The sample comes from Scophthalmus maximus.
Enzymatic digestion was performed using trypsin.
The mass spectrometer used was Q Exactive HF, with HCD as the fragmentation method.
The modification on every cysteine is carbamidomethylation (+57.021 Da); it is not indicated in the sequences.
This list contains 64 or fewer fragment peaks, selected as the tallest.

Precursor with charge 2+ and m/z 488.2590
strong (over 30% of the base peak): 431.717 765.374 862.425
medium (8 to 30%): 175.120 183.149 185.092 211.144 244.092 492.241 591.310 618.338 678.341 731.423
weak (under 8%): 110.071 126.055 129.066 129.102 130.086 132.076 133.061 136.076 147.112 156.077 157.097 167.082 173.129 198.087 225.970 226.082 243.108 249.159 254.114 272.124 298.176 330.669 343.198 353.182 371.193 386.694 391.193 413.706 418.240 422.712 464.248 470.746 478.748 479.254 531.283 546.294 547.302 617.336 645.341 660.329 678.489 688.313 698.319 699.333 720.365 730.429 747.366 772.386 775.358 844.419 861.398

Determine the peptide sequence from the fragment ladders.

The 2+ precursor at m/z 488.2590 corresponds to a neutral mass of 974.503 Da.

y ladder (C-terminus first), start = water + proton (19.018):
y1 175.120: +156.102 = R
y3 391.193: +216.073 = possibly D + T, or E + S
y4 492.241: +101.048 = T
y5 591.310: +99.069 = V
y6 678.341: +87.031 = S
y7 765.374: +87.033 = S
y8 862.425: +97.051 = P
Step from the final y ion to the whole peptide (MH+): 113.09 = L/I

From a start of one proton (1.007), the b ions read from the N-terminal end:
b2 211.144: +210.137 = possibly L/I + P
b3 298.176: +87.032 = S

Partial sequence: LPSSVT[216.073]R. I and L are not distinguished.

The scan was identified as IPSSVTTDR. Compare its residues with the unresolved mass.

TD accounts for the 216.073 gap (calc. 216.075).
Total: 974.503 Da calculated, 974.503 Da from the precursor.

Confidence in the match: very strong, 99%
Fragment annotation: internal PS-28 157.097 | internal PS-18 167.082 | y1 175.120 | a2 183.149 | internal PS 185.092 | b2 211.144 | internal PSS-18 254.114 | internal PSS 272.124 | b3 298.176 | y6-18^2+ 330.669 | internal PSSV 371.193 | y3 391.193 | y8-18^2+ 422.712 | y8^2+ 431.717 | precursor-18^2+ 479.254 | y4 492.241 | y5 591.310 | y6-18 660.329 | y6 678.341 | y7-18 747.366 | y7 765.374 | y8-18 844.419 | y8 862.425